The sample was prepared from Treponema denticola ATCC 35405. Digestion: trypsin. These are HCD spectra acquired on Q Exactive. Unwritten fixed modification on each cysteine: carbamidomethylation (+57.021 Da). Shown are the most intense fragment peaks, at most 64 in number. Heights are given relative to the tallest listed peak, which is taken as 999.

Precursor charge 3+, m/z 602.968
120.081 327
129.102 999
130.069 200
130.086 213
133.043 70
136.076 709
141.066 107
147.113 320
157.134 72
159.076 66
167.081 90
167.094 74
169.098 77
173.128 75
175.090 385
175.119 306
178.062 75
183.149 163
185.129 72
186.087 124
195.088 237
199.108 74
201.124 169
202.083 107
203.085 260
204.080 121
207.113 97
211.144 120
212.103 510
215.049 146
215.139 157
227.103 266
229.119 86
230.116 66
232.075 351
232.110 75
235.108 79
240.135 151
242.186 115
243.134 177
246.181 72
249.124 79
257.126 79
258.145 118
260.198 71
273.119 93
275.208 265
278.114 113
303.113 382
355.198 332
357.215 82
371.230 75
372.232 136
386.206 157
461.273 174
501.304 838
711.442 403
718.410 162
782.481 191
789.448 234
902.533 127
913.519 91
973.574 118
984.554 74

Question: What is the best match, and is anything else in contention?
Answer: MAYNSAANAMAPLPEKK
Certainty: confident, 99%

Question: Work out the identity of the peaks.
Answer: y(1)-H2O 129.102 | y(4) 501.304 | immonium Y 136.076 | y(6) 711.442 | a(2) 175.090 | int PEK 355.198 | y(1) 147.113 | y(2) 275.208 | b(2) 203.085 | y(1)-NH3 130.086 | y(7) 782.481 | int NSA 273.119 | y(8) 913.519 | int AAN 257.126 | y(9) 984.554